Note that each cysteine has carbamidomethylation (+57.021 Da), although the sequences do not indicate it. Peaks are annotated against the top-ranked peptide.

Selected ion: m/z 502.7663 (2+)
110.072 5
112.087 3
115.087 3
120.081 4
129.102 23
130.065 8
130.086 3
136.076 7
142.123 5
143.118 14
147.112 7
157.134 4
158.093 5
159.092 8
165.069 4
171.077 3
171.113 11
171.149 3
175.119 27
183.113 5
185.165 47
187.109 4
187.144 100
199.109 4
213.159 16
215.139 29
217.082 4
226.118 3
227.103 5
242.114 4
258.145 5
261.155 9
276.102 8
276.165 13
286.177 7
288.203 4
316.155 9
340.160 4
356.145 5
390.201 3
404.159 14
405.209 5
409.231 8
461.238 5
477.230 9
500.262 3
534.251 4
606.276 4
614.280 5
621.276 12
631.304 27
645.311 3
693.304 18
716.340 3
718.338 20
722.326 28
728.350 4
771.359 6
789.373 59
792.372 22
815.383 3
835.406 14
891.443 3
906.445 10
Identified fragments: 147.11 is y1 +K | 261.16 is y2 +N | 390.20 is y3 +E | 477.23 is y4 +S | 606.28 is y5 +E | 693.30 is y6 +S | 792.37 is y7 +V | 891.44 is y8 +V | 213.16 is b2 +LV | 129.10 is y1-H2O | 130.09 is y1-NH3 | 185.17 is a2
Rank 1: LVVSESENK
Confidence: confident, 99%
Competing matches: none in contention
Mods: none
Elemental formula: C42H73N11O17
Error: -0.5 ppm
Share of listed intensity explained: 23%
Species: Homo sapiens
Precursor neutral mass: 1003.518 Da
Order not shown by the fragments: none

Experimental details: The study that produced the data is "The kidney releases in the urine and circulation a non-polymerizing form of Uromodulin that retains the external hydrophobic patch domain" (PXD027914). The biological material was derived from Homo sapiens. Conditions of this sample: material: urine; method: Orbitrap Exploris 480, FAIMS 3 compensation voltages, 180 min gradient. The enzyme used for digestion was trypsin. Peptides were fragmented with HCD.